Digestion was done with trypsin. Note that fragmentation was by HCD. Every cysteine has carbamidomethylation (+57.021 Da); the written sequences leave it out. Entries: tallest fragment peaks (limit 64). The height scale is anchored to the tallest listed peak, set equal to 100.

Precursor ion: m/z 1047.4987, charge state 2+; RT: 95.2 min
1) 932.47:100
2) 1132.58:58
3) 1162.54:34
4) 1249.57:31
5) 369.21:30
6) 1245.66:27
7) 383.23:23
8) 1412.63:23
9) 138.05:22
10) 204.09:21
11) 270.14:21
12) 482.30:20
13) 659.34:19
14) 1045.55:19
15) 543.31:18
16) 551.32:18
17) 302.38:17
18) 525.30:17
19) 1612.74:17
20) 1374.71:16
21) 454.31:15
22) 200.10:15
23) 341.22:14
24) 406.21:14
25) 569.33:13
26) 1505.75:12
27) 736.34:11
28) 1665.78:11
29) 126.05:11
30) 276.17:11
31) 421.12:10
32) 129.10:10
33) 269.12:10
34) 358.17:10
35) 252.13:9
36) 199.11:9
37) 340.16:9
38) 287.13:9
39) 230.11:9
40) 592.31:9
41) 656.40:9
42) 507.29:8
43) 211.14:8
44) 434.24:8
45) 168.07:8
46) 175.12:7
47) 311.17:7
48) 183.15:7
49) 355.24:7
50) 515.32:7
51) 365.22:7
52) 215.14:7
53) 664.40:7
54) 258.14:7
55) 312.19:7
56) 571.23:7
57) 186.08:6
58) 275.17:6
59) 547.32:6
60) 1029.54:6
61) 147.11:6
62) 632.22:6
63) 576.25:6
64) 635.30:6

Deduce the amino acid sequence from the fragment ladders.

A precursor at m/z 1047.4987 with charge 2+ means a neutral mass of 2092.983 Da.

In the y series, reading runs from the C-terminus and begins at water plus a proton (19.018):
y1 175.12: +156.10 = R
y2 276.17: +101.05 = T
y(n) 635.30: +359.13 = an open gap
y(n) 736.34: +101.04 = T
y(n) 932.47: +196.13 = a gap, perhaps P + V
y(n) 1045.55: +113.08 = L/I
y(n) 1132.58: +87.03 = S
y(n) 1245.66: +113.08 = L/I
y(n) 1374.71: +129.05 = E
y(n) 1505.75: +131.04 = M
y(n) 1665.78: +160.03 = C(+57.02)
Delta (MH+ - last y): 428.21 = an open gap

The b series goes from the N-terminus, and its starting value is a proton (1.007):
b2 200.10: +199.09 = a gap, perhaps A + Q
b3 287.13: +87.03 = S
b4 358.17: +71.04 = A
b(n) 1162.54: +804.37 = an open gap

Across the two ladders, b 358.17 to the complement of y 1665.78: 71.05 = A

Reading, N- to C-terminus: [199.09 Da]SAACMELSL[196.13 Da]T[359.13 Da]TR (unresolved stretches are given as masses). I and L are not distinguished.

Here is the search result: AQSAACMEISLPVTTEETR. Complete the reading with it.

199.09 = AQ (calculated 199.096)
196.13 = PV (calculated 196.121)
359.13 = TEE (calculated 359.133)
The peptide's calculated mass is 2092.977 Da.

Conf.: 99%
Assigned peaks:
ion	m/z
y1	175.12
b2	200.10
internal SAA	230.11
b3-H2O	269.12
y2	276.17
b3	287.13
b4-H2O	340.16
b4	358.17
internal CME	421.12
b6-H2O	571.23
y5	635.30
y6	736.34
y8	932.47
y9	1045.55
y10	1132.58
b11	1162.54
y11	1245.66
y12	1374.71
y13	1505.75
y14	1665.78
Probable co-eluting peptide: LPTAVSLYSPTDEQSVMQK (2+, m/z 1047.53): y1 147.11, b2 211.14, y2 275.17, b3 312.19, b4 383.23, y3 406.21, b5 482.30, b6 569.33, y5 592.31, y11 1249.57, y12 1412.63, y14 1612.74